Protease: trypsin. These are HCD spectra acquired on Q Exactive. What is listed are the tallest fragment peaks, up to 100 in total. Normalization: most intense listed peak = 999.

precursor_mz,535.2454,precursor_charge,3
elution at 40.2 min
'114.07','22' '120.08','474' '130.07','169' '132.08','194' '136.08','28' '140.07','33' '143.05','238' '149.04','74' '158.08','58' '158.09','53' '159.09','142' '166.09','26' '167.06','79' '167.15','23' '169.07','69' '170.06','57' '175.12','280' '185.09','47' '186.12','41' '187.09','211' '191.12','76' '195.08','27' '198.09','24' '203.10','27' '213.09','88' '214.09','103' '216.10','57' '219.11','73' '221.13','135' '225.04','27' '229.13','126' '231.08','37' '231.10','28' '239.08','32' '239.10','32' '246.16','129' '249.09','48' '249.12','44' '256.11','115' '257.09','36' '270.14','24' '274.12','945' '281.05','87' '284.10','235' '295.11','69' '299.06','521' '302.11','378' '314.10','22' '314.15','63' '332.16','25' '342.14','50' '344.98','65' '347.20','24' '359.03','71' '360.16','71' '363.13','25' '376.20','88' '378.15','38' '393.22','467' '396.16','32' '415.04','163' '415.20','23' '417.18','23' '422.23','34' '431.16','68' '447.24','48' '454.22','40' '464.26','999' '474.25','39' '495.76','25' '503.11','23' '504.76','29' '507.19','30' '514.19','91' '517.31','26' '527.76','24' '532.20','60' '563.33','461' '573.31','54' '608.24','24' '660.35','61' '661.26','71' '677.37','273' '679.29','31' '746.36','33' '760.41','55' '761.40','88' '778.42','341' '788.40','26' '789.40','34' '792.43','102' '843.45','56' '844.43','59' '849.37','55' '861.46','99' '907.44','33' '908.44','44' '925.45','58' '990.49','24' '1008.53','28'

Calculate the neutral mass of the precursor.
It is 1602.714 Da, since (m/z − 1.00728) × 3 gives that value.

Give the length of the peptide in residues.
Peptide length = 13 residues.

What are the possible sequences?
1. DWETFM(ox)TNVAFAR - very high

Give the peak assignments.
y1 175.12 | y2 246.16 | y3 393.22 | y4 464.26 | y5 563.33 | y6 677.37 | y7 778.42 | y8 925.45 | b2 302.11 | b3 431.16 | b4 532.20 | y1-NH3 158.09 | y2-NH3 229.13 | y3-NH3 376.20 | y4-NH3 447.24 | y6-NH3 660.35 | y7-H2O 760.41 | y7-NH3 761.40 | y8-CH4SO 861.46 | y8-H2O 907.44 | y8-NH3 908.44 | y8-H2O++ 454.22 | y9-CH4SO 1008.53 | y9-H2O++ 527.76 | b2-H2O 284.10 | b4-H2O 514.19 | b5-H2O 661.26 | a2 274.12 | AF-CO internal 191.12 | TN-H2O internal 198.09 | ET-CO internal 203.10 | ET-H2O internal 213.09 | TN internal 216.10 | AF internal 219.11 | TF-CO internal 221.13 | M(ox)T-H2O internal 231.08 | ET internal 231.10 | M(ox)T internal 249.09 | TF internal 249.12 | FM(ox) internal 295.11 | M(ox)TN internal 363.13 | TFM(ox)-H2O internal 378.15 | TFM(ox) internal 396.16 | WET internal 417.18 | imm F 120.08 | imm W 159.09

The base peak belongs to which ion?
m/z 464.26 = y4; the last 4 residues (AFAR), charge 1+.

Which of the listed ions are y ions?
y1, y2, y3, y4, y5, y6, y7 and y8.

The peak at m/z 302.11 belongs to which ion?
m/z 302.11, ion b2, the first 2 residues (DW), charge 1+.

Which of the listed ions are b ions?
b2, b3 and b4.